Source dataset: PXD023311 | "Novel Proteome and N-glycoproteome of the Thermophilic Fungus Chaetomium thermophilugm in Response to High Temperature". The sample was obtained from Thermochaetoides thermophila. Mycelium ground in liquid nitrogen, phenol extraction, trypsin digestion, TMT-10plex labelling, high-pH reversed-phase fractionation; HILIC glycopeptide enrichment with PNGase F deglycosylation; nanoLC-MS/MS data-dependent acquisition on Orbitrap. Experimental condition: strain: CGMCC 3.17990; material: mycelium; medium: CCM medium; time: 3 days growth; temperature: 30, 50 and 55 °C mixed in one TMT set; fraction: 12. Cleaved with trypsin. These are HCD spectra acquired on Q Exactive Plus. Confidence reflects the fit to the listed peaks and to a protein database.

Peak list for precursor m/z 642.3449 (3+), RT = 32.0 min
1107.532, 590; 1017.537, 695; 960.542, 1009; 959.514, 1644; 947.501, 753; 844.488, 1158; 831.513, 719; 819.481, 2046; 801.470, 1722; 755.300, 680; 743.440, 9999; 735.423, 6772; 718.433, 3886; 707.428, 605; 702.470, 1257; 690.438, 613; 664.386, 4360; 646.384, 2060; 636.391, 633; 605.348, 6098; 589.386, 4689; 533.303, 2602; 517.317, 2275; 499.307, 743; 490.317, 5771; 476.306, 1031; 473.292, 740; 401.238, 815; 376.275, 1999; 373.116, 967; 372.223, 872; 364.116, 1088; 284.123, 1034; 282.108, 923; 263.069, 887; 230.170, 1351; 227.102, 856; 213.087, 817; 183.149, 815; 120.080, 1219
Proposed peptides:
  [+229.1629]-FVEITM[+15.9949]DTPLSALSR (confident)
Modifications: a TMT 6/10/11-plex tag on the N-terminus and oxidation on M6
Calculated monoisotopic mass: 1924.0179 Da
Precursor mass error: -2.6 ppm
Matched intensity: 49%
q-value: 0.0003
Protein match: Cystathionine beta-synthase (CTHT_0022050, G0S402)
Taxon: Chaetomium thermophilum
Identified fragments:
533.303  y5+
646.384  y6+
743.440  y7+
372.223  y7++
844.488  y8+
959.514  y9+
476.306  b2+
605.348  b3+
718.433  b4+
819.481  b5+
801.470  b5-H2O+
1017.537  b7-CH4SO+
690.438  a4+
263.069  internal-M[+15.9949]D
364.116  internal-TM[+15.9949]D
120.080  F immonium
230.170  cleaved tag